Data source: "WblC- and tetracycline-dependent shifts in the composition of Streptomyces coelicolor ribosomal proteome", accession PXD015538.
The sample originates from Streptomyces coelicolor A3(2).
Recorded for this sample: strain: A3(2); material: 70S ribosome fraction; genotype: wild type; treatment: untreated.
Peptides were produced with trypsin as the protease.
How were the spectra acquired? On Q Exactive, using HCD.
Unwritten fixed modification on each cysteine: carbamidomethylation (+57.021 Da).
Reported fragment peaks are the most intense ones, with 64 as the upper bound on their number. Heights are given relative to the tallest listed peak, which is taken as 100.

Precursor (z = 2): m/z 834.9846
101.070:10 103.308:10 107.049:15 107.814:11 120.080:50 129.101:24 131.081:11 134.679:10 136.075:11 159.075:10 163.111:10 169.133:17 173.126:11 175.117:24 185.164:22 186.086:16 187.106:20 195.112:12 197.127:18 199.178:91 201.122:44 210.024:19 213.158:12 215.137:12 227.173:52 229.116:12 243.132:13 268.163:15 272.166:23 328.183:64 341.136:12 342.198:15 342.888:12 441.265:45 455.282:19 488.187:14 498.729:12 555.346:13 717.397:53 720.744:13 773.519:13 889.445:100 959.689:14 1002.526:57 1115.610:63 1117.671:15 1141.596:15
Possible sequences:
#1 LILDVLLGDANLFPR (confident, 99%)
Bond coverage: 8 of 14; Stretches of unproven order: L3-D4, G8-D9, A10-F13
Ion assignments:
101.070 10 n/a
103.308 10 n/a
107.049 15 n/a
107.814 11 n/a
120.080 50 F immonium
129.101 24 n/a
131.081 11 n/a
134.679 10 n/a
136.075 11 n/a
159.075 10 n/a
163.111 10 n/a
169.133 17 n/a
173.126 11 n/a
175.117 24 y1+
185.164 22 int. VL-CO
186.086 16 int. AN
187.106 20 n/a
195.112 12 n/a
197.127 18 n/a
199.178 91 a2+
201.122 44 int. LD-CO
210.024 19 n/a
213.158 12 int. VL
215.137 12 n/a
227.173 52 b2+
229.116 12 int. LD
243.132 13 n/a
268.163 15 n/a
272.166 23 y2+
328.183 64 int. LDV
341.136 12 n/a
342.198 15 int. ILD
342.888 12 n/a
441.265 45 int. ILDV
455.282 19 b4+
488.187 14 n/a
498.729 12 n/a
555.346 13 n/a
717.397 53 y6+
720.744 13 n/a
773.519 13 n/a
889.445 100 y8+
959.689 14 n/a
1002.526 57 y9+
1115.610 63 y10+
1117.671 15 n/a
1141.596 15 n/a